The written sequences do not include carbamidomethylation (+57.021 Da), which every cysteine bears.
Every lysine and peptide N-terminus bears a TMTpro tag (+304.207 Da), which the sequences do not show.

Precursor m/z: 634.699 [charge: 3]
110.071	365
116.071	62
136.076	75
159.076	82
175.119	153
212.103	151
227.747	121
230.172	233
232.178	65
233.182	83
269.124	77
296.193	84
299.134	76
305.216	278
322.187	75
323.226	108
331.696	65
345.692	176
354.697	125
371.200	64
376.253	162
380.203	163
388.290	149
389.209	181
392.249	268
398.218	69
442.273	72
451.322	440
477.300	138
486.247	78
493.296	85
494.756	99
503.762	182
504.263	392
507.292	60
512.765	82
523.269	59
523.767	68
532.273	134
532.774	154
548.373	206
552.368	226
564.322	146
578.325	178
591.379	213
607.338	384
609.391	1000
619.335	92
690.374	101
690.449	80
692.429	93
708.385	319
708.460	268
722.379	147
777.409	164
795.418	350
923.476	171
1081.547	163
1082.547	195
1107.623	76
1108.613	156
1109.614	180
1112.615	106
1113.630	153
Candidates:
  STNTSQTGLVGTK (0.99)
Calculated monoisotopic mass: 1901.0715 Da
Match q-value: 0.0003
Source protein: Sperm-associated antigen 5 (SPAG5, Q96R06)
Location: 397-409
Species: Homo sapiens
Precursor neutral mass: 1901.075 Da
Order not shown by the fragments: T7-G8
Peak annotations:
110.071	365 ?
116.071	62 ?
136.076	75 ?
159.076	82 TG internal
175.119	153 ?
212.103	151 ?
227.747	121 ?
230.172	233 ?
232.178	65 ?
233.182	83 ?
269.124	77 ?
296.193	84 y3-18^2+
299.134	76 ?
305.216	278 tag ion
322.187	75 ?
323.226	108 ?
331.696	65 ?
345.692	176 ?
354.697	125 ?
371.200	64 ?
376.253	162 ?
380.203	163 ?
388.290	149 ?
389.209	181 ?
392.249	268 b1
398.218	69 ?
442.273	72 ?
451.322	440 y1
477.300	138 ?
486.247	78 ?
493.296	85 b2
494.756	99 ?
503.762	182 ?
504.263	392 ?
507.292	60 ?
512.765	82 ?
523.269	59 ?
523.767	68 ?
532.273	134 ?
532.774	154 ?
548.373	206 ?
552.368	226 y2
564.322	146 ?
578.325	178 ?
591.379	213 y3-18
607.338	384 b3
609.391	1000 y3
619.335	92 ?
690.374	101 b4-18
690.449	80 y4-18
692.429	93 ?
708.385	319 b4
708.460	268 y4
722.379	147 ?
777.409	164 b5-18
795.418	350 b5
923.476	171 b6
1081.547	163 b8
1082.547	195 b8 isotope
1107.623	76 ?
1108.613	156 ?
1109.614	180 ?
1112.615	106 ?
1113.630	153 ?

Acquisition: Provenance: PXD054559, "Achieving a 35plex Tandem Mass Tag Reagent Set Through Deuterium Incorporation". The origin of the sample is Homo sapiens. Recorded for this sample: material: cells. The proteins underwent trypsin digestion. The technique used to fragment the peptides was HCD.